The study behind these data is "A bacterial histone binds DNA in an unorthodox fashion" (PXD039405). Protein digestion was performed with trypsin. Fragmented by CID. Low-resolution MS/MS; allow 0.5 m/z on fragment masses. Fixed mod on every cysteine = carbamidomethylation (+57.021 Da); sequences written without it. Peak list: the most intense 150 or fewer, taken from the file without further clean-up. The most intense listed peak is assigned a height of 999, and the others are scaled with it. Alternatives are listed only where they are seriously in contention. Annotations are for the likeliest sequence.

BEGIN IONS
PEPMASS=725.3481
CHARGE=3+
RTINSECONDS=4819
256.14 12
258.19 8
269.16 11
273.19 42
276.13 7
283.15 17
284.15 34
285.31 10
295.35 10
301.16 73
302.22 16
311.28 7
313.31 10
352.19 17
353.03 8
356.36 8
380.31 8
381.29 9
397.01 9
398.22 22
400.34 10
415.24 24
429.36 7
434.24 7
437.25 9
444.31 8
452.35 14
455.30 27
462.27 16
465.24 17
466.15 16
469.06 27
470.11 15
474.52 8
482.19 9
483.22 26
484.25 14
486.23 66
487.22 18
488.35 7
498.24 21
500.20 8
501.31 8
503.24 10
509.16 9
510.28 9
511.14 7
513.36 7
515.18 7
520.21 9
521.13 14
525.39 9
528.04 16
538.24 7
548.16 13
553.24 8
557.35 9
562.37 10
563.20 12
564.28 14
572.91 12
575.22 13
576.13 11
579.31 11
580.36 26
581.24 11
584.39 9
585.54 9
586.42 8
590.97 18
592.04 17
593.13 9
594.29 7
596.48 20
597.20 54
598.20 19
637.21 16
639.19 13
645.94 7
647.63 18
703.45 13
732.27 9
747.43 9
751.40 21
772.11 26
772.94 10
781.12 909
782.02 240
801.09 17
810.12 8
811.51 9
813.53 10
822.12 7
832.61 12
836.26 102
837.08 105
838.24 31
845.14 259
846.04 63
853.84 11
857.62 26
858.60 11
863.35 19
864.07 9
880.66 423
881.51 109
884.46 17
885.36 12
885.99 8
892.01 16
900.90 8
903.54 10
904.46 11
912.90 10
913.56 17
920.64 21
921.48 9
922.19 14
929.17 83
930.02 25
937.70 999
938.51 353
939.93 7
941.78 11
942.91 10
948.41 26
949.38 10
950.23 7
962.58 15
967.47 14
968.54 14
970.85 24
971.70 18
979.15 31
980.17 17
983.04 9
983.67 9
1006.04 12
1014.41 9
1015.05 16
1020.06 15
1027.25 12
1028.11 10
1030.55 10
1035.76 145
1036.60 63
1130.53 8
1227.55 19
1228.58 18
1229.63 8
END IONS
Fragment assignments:
781.12  y_15^2+
845.14  y_16^2+
880.66  y_17^2+
937.70  y_18^2+
301.16  b_2
415.24  b_3
486.23  b_4
772.11  y_15-H2O^2+
284.15  b_2-NH3
398.22  b_3-NH3
597.20  b_5-NH3
273.19  a_2
836.26  y_16-H2O^2+ or y_16-NH3^2+
487.22  b_4 isotope
598.20  b_5-NH3 isotope
ID: NWNAQPVFGGAEAEPSRSEK
Estimated confidence: 90%
Other candidates: none
Modifications: none; Chemical formula: C94H140N28O32; Bond coverage: 4 of 19; Species: Bdellovibrio bacteriovorus; Observed mass: 2173.022 Da